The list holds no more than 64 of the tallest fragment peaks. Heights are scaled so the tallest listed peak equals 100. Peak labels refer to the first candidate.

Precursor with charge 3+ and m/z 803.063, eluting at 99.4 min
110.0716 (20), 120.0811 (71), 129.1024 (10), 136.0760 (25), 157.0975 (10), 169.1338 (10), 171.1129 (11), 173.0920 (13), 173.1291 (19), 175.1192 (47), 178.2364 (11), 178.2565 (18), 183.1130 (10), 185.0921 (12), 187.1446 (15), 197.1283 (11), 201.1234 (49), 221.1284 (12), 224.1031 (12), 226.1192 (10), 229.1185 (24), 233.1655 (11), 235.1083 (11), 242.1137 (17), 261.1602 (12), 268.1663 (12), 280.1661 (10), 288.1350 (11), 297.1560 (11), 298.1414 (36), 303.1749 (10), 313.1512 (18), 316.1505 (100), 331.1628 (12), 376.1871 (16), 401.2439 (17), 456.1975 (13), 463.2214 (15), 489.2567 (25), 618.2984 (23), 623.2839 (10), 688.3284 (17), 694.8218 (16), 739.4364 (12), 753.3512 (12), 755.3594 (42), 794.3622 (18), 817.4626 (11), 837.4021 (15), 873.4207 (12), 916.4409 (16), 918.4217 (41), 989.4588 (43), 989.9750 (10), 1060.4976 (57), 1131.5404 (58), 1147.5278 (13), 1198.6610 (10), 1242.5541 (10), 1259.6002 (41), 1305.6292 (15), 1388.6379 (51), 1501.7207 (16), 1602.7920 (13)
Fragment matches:
y1+	175.1192
y2+	303.1749
y3+	489.2567
y4+	618.2984
y5+	755.3594
y6+	918.4217
y7+	989.4588
y8+	1060.4976
y9+	1131.5404
y10+	1259.6002
y11+	1388.6379
y11++	694.8218
y12+	1501.7207
y14++	837.4021
y16++	916.4409
y17++	989.9750
b2+	201.1234
b3+	316.1505
b2-H2O+	183.1130
b3-H2O+	298.1414
a2+	173.1291
int. AT	173.0920
int. DL	229.1185
int. LF-CO	233.1655
int. FS	235.1083
int. LF	261.1602
int. SAAT	331.1628
int. DLF	376.1871
int. SDLF	463.2214
imm(H)	110.0716
imm(F)	120.0811
imm(Y)	136.0760
Ranking:
* ISDLFSAATIEQAAAYHQ(+0.98)WQR - very high
Molecular formula: C108H159N29O34; Monoisotopic mass: 2406.1604 Da; Cleavages seen: 17 of 20; Neutral mass: 2406.167 Da

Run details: Material from Moorella thermoacetica ATCC 39073 was analysed. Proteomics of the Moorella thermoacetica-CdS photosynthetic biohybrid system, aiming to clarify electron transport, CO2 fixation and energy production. The sample: strain: ATCC 39073. Peptides were generated by digestion with trypsin. The measurements used Orbitrap Fusion Lumos as the mass spectrometer and HCD for fragmentation.